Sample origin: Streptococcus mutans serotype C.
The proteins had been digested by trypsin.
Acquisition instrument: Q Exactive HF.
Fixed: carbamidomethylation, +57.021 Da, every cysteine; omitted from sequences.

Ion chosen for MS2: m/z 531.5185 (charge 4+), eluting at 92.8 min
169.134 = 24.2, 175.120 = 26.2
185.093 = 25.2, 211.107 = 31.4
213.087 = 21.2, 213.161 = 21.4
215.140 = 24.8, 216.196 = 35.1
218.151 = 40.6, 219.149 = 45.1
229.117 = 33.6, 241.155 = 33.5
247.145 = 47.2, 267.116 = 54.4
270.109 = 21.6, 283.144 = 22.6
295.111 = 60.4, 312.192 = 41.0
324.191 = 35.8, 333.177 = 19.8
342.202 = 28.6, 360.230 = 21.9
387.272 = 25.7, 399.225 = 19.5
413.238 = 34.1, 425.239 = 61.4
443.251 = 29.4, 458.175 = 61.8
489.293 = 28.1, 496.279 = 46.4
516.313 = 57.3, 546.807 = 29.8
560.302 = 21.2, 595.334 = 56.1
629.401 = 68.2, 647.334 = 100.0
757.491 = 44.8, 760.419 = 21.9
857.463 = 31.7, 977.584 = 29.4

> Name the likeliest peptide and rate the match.
MYYFITDPDGYKIEVIR, 99%

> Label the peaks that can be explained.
{"629.40": "y5", "458.18": "b3", "295.11": "b2", "516.31": "y4", "595.33": "y10++", "267.12": "a2", "757.49": "y6", "324.19": "internal IEV-H2O", "546.81": "y9++", "977.58": "y8", "342.20": "internal IEV", "489.29": "y8++", "175.12": "y1", "387.27": "y3", "270.11": "internal PDG"}

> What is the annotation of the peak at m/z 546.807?
At m/z 546.807: y9++, corresponding to the last 9 residues (DGYKIEVIR), charge 2+.

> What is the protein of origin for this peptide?
Aldoketomutase (gloA, A0AAX1K3I3), residues 107 to 123.